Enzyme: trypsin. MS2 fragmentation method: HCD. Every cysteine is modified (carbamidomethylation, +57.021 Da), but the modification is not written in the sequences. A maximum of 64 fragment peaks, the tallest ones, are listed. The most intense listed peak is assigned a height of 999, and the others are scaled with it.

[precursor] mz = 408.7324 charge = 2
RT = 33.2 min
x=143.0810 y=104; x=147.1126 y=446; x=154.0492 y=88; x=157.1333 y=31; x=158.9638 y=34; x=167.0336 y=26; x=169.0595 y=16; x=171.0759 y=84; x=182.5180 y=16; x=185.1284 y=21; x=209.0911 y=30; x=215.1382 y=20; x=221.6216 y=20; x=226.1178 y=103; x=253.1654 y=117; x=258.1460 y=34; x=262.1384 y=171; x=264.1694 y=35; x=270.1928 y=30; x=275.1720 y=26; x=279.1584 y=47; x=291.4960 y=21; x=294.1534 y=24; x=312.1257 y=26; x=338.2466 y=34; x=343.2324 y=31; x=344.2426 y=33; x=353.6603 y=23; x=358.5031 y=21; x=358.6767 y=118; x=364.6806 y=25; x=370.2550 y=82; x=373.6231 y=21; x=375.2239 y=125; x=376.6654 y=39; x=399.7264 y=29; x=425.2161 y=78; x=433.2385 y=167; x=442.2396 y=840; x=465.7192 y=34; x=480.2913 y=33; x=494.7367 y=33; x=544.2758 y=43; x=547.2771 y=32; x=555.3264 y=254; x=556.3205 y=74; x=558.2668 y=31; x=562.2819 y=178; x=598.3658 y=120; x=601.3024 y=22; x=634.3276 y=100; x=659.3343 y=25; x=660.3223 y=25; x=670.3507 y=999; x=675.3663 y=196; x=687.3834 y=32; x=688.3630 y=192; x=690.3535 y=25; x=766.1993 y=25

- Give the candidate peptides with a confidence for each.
  LRGDLDK
Conf.: good, 95%

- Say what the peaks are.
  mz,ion
147.1126,y1
262.1384,y2
375.2239,y3
547.2771,y5
270.1928,b2
442.2396,b4
221.6216,b4^2
555.3264,b5
670.3507,b6
253.1654,b2-NH3
425.2161,b4-NH3
399.7264,parent-H2O^2

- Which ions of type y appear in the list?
  y1, y2, y3 and y5.

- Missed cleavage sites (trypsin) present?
  The peptide has 1, after R2.

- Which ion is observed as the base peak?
  You are looking at b6 at m/z 670.3507, which corresponds to the first 6 residues (LRGDLD), charge 1+.